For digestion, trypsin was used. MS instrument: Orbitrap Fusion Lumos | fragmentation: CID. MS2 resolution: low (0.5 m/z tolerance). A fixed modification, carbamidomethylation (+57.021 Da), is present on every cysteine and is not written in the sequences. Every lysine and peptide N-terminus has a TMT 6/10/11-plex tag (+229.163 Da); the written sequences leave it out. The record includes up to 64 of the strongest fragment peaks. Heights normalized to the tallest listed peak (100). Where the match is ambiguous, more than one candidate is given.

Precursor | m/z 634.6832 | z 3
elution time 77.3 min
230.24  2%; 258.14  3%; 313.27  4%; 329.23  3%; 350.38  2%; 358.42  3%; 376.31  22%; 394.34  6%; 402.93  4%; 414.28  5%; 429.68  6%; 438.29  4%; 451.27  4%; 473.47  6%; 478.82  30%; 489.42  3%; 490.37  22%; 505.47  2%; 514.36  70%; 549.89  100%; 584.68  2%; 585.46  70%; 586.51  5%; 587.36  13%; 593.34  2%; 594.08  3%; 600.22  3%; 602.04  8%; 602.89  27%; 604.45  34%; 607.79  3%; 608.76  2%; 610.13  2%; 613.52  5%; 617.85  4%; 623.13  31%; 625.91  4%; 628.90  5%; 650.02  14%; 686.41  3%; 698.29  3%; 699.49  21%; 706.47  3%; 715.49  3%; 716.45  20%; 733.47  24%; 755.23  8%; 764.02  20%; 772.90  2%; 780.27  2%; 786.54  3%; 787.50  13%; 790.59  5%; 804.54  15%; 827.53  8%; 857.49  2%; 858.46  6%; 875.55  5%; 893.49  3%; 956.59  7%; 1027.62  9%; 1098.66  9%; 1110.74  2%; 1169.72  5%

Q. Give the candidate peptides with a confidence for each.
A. DQLIQEAAAENNK (confident, 99%)

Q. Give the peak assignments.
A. 376.31: y1+; 438.29: y6++; 478.82: b6++; 490.37: y2+; 514.36: b7++; 549.89: b8++; 585.46: b9++; 587.36: y3-NH3+; 604.45: y3+; 650.02: b10++ or y10-H2O++; 699.49: b4+; 716.45: y4-NH3+; 733.47: y4+; 764.02: b12++; 786.54: y5-H2O+; 787.50: y5-NH3+; 804.54: y5+; 827.53: b5+; 857.49: y6-H2O+; 858.46: y6-NH3+; 875.55: y6+; 956.59: b6+; 1027.62: b7+; 1098.66: b8+; 1169.72: b9+

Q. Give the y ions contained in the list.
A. y1, y2, y3, y4, y5 and y6.

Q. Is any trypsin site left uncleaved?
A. There are none.

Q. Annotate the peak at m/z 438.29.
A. Peak at m/z 438.29, assigned y6++: the last 6 residues (AAENNK), charge 2+.

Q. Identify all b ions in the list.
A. b4, b5, b6, b7, b8, b9 and b12.